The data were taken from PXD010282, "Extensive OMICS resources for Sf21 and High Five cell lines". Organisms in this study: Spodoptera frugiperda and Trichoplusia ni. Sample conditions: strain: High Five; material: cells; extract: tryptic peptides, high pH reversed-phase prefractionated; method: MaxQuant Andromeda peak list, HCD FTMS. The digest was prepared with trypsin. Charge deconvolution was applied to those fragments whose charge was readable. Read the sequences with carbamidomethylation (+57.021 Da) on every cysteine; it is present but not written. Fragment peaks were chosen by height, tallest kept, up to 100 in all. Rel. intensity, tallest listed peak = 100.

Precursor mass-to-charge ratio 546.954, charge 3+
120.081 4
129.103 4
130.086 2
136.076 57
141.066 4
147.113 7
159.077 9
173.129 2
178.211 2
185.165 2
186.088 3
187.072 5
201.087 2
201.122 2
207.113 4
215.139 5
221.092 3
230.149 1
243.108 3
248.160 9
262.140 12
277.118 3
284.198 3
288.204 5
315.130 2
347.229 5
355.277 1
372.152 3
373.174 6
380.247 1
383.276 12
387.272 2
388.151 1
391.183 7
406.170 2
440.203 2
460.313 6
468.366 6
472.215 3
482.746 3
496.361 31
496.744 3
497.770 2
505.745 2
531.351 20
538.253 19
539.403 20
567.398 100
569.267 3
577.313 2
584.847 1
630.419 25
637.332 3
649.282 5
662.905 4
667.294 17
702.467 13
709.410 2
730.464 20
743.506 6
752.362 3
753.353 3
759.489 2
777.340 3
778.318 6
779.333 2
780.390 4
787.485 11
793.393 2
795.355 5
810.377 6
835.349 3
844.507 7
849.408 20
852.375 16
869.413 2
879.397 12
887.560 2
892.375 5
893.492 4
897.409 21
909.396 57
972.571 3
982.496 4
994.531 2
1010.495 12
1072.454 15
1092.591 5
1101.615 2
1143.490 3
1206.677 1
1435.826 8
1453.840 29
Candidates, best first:
#1 RLLLAYGGQEFEDK, high, 99%
Mods: none
Calculated monoisotopic mass: 1637.8413 Da
Intensity explained: 63%
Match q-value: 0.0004
Source protein: glutathione transferase (LOC113497263, A0A7E5VWQ0)
Protein's organism: Trichoplusia ni
Precursor neutral mass: 1637.840 Da
Stretches of unproven order: R1-L3
Annotation: 567.398 (b(5)), 909.396 (y(8)), 136.076 (immonium Y), 496.361 (b(4)), 730.464 (b(6)), 539.403 (a(5)), 538.253 (y(4)), 667.294 (y(5)), 852.375 (y(7)), 1072.454 (y(9)), 702.467 (a(6)), 262.140 (y(2)), 383.276 (b(3)), 787.485 (b(7)), 844.507 (b(8)), 391.183 (y(3)), 147.113 (y(1)), 468.366 (a(4)), 778.318 (y(6)-NH3), 373.174 (y(3)-H2O), 649.282 (y(5)-H2O), 892.375 (y(8)-NH3), 795.355 (y(6)), 129.103 (y(1)-H2O), 120.081 (immonium F), 284.198 (b(5)++), 972.571 (b(9)), 835.349 (y(7)-NH3), 186.088 (int. GQ), 221.092 (int. YG), 777.340 (y(6)-H2O), 243.108 (int. GGQ), 277.118 (int. EF), 1143.490 (y(10)), 372.152 (int. GGQE), 130.086 (y(1)-NH3), 406.170 (int. YGGQ), 1101.615 (b(10)), 759.489 (a(7)), 315.130 (int. GQE), 355.277 (a(3))